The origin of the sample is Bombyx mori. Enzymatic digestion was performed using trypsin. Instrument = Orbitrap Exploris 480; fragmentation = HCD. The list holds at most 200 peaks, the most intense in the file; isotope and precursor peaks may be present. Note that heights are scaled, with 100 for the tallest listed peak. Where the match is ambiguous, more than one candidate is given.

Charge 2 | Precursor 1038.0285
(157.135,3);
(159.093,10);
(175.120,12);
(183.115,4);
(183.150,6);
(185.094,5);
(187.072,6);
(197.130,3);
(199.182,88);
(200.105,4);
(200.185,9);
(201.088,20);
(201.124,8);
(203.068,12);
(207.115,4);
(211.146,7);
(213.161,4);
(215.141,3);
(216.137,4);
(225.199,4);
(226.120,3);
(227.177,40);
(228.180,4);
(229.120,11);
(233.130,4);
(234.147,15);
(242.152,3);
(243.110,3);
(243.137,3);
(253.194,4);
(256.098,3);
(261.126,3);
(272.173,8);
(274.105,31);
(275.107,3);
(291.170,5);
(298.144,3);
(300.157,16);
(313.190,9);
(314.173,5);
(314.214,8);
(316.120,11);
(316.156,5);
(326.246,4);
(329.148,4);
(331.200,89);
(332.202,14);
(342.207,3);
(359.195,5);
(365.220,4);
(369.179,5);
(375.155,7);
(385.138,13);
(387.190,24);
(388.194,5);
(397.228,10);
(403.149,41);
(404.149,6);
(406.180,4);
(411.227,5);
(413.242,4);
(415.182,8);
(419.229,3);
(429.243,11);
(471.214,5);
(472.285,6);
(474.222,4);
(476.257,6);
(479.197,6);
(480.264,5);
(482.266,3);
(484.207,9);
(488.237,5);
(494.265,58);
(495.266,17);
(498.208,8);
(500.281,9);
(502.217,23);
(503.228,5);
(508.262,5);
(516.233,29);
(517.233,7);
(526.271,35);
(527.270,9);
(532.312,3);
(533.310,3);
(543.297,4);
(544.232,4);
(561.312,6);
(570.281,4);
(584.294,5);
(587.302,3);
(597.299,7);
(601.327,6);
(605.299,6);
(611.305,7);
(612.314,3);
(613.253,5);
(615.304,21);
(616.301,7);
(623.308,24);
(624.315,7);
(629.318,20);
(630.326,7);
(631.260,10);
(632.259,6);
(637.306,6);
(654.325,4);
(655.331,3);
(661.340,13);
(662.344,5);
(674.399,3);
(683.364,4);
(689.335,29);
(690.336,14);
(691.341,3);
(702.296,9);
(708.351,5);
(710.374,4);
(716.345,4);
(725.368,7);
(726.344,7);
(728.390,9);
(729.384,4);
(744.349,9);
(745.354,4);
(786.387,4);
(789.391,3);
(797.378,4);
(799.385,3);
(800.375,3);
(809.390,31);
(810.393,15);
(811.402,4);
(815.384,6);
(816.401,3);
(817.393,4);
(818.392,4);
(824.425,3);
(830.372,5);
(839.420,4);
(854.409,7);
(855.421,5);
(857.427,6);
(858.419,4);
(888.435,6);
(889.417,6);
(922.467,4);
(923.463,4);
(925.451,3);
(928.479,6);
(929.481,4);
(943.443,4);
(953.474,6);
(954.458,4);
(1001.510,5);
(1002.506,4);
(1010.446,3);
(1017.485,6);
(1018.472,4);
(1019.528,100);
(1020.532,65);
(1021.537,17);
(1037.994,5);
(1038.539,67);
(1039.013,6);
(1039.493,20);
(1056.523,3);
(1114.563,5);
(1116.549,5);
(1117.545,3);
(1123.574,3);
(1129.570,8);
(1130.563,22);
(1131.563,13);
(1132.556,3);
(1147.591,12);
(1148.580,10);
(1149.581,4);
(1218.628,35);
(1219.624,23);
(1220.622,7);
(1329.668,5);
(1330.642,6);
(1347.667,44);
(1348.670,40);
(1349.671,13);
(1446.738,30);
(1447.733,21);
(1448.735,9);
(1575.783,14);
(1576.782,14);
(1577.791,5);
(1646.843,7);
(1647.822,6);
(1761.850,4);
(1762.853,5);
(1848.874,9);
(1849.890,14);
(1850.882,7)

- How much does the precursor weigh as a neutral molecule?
  In daltons, 2074.042, from (m/z − 1.00728) × 2.

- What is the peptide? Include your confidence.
  LISDAEVEAQPLWEYPSK (firm)

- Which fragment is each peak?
  234.15,y2
331.20,y3
494.27,y4
623.31,y5
809.39,y6
922.47,y7
1019.53,y8
1147.59,y9
1218.63,y10
1347.67,y11
1446.74,y12
1575.78,y13
1761.85,y15
1848.87,y16
227.18,b2
314.21,b3
429.24,b4
500.28,b5
629.32,b6
728.39,b7
857.43,b8
928.48,b9
1056.52,b10
216.14,y2-H2O
313.19,y3-H2O
314.17,y3-NH3
476.26,y4-H2O
605.30,y5-H2O
1001.51,y8-H2O
1129.57,y9-H2O
1130.56,y9-NH3
1329.67,y11-H2O
1330.64,y11-NH3
411.23,b4-H2O
482.27,b5-H2O
611.31,b6-H2O
710.37,b7-H2O
839.42,b8-H2O
199.18,a2
601.33,a6
183.12,int(IS-H2O)
183.15,int(PL-CO)
185.09,int(PS)
187.07,int(DA)
200.11,int(AQ)
201.09,int(AE)
201.12,int(IS)
203.07,int(SD)
211.15,int(PL)
226.12,int(QP)
229.12,int(EV)
233.13,int(YP-CO)
261.13,int(YP)
274.11,int(SDA)
300.16,int(AEV)
329.15,int(EAQ)
387.19,int(ISDA)
397.23,int(PLW)
403.15,int(SDAE)
479.20,int(WEY)
526.27,int(PLWE)
689.34,int(PLWEY)
786.39,int(PLWEYP)
159.09,W immonium
200.19,a2 iso1
228.18,b2 iso1
275.11,int(SDA) iso1
332.20,y3 iso1
388.19,int(ISDA) iso1
404.15,int(SDAE) iso1
495.27,y4 iso1
527.27,int(PLWE) iso1
612.31,b6-H2O iso1
624.32,y5 iso1
630.33,b6 iso1
690.34,int(PLWEY) iso1
691.34,int(PLWEY) iso2
810.39,y6 iso1
811.40,y6 iso2
923.46,y7 iso1
929.48,b9 iso1
1002.51,y8-H2O iso1
1020.53,y8 iso1
1021.54,y8 iso2
1131.56,y9-NH3 iso1
1219.62,y10 iso1
1220.62,y10 iso2
1348.67,y11 iso1
1349.67,y11 iso2
1447.73,y12 iso1
1448.74,y12 iso2
1576.78,y13 iso1
1577.79,y13 iso2
1762.85,y15 iso1
1849.89,y16 iso1
1850.88,y16 iso2

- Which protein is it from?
  Protein arginine N-methyltransferase domain-containing protein (A0A8R2APN2), residues 629 to 646.

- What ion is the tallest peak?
  m/z 1019.528 represents y8, namely the last 8 residues (PLWEYPSK), charge 1+.

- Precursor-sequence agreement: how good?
  theoretical_mz=1038.0202; error=+8.0 ppm.